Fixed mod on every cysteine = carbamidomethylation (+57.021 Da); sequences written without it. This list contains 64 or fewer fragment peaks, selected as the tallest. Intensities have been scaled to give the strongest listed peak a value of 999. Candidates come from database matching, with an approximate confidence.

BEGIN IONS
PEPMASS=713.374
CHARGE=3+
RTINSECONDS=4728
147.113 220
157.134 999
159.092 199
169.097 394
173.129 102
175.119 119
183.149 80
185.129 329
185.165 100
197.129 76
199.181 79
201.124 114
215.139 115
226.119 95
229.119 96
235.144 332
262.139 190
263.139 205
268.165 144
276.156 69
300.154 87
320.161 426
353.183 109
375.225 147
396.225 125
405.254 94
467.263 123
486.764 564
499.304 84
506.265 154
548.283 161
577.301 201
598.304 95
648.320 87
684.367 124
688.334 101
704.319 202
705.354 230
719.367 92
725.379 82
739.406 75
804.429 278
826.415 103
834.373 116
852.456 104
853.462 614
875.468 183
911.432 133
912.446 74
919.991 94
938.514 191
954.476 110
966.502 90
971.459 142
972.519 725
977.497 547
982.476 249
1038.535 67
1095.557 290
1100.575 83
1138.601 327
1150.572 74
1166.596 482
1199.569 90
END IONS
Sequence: AIDEVRPAWGAPAVQAMLDK (99%)
Bonds covered: 15 of 19; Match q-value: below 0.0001; Neutral mass: 2137.100 Da
Assignments:
* 147.113 = y1
* 157.134 = a2
* 159.092 = imm. W
* 169.097 = int. PA
* 185.129 = b2
* 201.124 = int. ID-CO
* 226.119 = int. GAP
* 229.119 = int. ID
* 262.139 = y2
* 268.165 = int. PAV
* 300.154 = b3
* 353.183 = y6++
* 375.225 = y3
* 396.225 = int. PAVQ
* 467.263 = int. PAVQA
* 486.764 = y9++
* 506.265 = y4
* 548.283 = b10++
* 577.301 = y5
* 598.304 = int. PAVQAM
* 684.367 = b6
* 688.334 = y6-NH3
* 705.354 = y6
* 719.367 = y14-NH3++
* 804.429 = y7
* 852.456 = b8
* 875.468 = y8
* 919.991 = y17++
* 972.519 = y9
* 977.497 = y18++
* 1038.535 = b9
* 1095.557 = b10
* 1100.575 = y11
* 1138.601 = a11
* 1166.596 = b11

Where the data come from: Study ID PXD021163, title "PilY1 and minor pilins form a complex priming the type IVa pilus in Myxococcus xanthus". The sample is from Myxococcus xanthus DK 1622. Experimental condition: strain: DK1622 derivative. The proteins had been digested by trypsin. MS/MS acquired on Q Exactive.